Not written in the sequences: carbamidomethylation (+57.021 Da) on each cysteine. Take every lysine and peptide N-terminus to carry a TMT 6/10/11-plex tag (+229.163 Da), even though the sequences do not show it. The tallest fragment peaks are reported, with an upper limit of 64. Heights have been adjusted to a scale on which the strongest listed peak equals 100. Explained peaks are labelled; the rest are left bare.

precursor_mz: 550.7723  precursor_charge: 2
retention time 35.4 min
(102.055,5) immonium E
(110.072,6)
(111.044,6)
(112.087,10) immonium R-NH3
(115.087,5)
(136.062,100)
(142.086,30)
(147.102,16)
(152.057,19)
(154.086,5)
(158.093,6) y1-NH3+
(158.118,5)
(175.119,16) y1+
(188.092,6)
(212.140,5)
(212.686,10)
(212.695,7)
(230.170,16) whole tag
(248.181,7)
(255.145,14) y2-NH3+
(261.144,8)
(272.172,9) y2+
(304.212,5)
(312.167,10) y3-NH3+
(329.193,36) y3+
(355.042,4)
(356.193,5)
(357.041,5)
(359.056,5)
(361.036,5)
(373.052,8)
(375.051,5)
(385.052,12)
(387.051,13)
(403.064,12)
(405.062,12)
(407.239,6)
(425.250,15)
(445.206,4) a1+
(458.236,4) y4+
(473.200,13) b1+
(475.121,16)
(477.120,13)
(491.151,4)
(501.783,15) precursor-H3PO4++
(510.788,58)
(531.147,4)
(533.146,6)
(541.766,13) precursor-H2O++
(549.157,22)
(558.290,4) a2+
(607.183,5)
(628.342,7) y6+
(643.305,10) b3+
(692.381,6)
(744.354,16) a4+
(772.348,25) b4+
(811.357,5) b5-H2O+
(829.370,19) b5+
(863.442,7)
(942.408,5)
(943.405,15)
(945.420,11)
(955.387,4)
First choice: Y[Phospho]LGEGPR
Probability: 99%
Modifications: phosphorylation on Y1 | Molecular formula: C43[13C]4H75N11[15N]O16P | Mass error: +3.1 ppm | Bond coverage: 5 of 6 | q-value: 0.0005 | Protein match: 26S proteasome regulatory subunit 6B (PSMC4, P43686) | Residues: 239-245 | Taxon: Homo sapiens | Order not fixed by the main ion series: L2-G3

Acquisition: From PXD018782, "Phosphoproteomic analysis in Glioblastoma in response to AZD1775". The specimen is from Homo sapiens. Sample details: strain: patient-derived xenograft line GBM22; material: glioblastoma xenograft tumour tissue; health: glioblastoma; method: TMT6plex labelling. enzyme=trypsin. Method used for fragmentation: HCD.